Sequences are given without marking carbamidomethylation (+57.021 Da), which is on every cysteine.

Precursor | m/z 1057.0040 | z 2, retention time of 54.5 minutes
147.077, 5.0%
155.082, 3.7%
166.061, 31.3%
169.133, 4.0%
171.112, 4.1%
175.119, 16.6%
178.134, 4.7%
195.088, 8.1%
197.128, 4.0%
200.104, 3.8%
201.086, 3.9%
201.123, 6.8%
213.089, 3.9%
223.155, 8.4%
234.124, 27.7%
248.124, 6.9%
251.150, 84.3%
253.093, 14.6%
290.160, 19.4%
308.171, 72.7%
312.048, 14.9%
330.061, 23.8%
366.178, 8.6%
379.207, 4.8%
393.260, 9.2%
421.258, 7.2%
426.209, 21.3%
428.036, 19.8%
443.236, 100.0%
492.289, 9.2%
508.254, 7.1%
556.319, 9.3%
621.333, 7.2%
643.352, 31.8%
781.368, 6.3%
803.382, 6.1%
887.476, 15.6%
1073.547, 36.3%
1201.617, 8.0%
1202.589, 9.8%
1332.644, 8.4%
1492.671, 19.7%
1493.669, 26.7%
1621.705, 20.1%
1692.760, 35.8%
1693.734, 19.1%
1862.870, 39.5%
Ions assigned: {"y1+ +R": 175.12, "y4+ +PGN": 443.24, "y5+ +L": 556.32, "y6+ +S": 643.35, "y8+ +MI": 887.48, "y10+ +GE": 1073.55, "y11+ +Q": 1201.62, "y12+ +M": 1332.64, "y13+ +C": 1492.67, "y14+ +E": 1621.71, "y15+ +A": 1692.76, "y17+ +GL": 1862.87, "b2+ +IH": 251.15, "b3+ +G": 308.17, "b4+ +L": 421.26, "b5+ +A": 492.29, "b6+ +E": 621.33, "b7+ +C": 781.37, "y4-NH3+": 426.21, "b3-H2O+": 290.16, "a2+": 223.16, "a4+": 393.26, "int. PG": 155.08, "int. GL": 171.11, "int. HG": 195.09, "int. AE": 201.09, "int. IS": 201.12, "int. HGLA": 379.21, "y13+ isotope": 1493.67}
Rank 1: IHGLAECMQGEMISLPGNR
Match confidence: 0.99
Next best: nothing close
Mods: only the fixed ones; Calculated mass: 2111.9915 Da; Error: +0.9 ppm; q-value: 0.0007; From protein: ATP synthase subunit alpha (atpA, A6TG38); Residues: 41-59; Observed mass: 2111.993 Da; Stretches of unproven order: I1-H2, G10-E11, M12-I13, P16-N18

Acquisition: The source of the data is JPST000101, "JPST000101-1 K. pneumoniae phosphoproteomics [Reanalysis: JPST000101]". Sample source (organism): Klebsiella pneumoniae. Sample details: extract: phosphopeptide enrichment. Peptides were generated by digestion with trypsin. Which instrument? TripleTOF 5600.